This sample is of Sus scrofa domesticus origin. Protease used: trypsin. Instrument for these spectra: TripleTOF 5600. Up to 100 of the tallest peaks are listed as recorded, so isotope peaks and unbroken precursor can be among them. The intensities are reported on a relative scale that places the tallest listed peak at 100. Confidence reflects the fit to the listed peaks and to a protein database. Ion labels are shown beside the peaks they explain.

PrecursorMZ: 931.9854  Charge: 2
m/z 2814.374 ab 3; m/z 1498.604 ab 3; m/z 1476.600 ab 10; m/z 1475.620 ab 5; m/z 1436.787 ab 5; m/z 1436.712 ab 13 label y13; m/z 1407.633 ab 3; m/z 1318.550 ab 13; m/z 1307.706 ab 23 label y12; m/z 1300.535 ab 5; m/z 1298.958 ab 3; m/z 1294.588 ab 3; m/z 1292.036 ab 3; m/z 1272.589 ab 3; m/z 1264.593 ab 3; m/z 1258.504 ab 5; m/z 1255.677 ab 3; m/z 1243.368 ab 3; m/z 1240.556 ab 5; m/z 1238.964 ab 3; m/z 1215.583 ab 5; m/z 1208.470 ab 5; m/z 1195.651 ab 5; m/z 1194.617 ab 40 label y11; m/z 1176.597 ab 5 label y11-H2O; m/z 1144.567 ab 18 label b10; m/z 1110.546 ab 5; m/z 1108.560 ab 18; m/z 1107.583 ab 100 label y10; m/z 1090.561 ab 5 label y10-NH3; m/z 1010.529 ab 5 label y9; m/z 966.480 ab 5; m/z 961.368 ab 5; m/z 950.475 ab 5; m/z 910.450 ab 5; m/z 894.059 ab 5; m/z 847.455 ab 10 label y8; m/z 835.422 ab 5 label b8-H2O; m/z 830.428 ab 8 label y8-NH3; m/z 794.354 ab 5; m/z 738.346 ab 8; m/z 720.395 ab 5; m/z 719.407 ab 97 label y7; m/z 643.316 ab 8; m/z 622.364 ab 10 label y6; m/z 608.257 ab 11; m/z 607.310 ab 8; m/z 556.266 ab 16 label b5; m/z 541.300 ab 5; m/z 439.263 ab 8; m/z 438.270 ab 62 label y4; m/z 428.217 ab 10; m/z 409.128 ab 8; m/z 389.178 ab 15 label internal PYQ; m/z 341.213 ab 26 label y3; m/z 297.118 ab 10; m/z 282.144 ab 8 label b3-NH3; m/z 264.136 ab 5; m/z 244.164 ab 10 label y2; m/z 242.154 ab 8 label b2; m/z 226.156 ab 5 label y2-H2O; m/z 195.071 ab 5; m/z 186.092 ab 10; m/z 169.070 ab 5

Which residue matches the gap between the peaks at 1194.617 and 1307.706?
With a residue mass of 113.084, leucine or isoleucine (L/I) matches the gap of 113.089.

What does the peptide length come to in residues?
The peptide is 17 residues long.

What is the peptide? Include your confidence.
IQGQELSPYQPPSPPPK, 0.99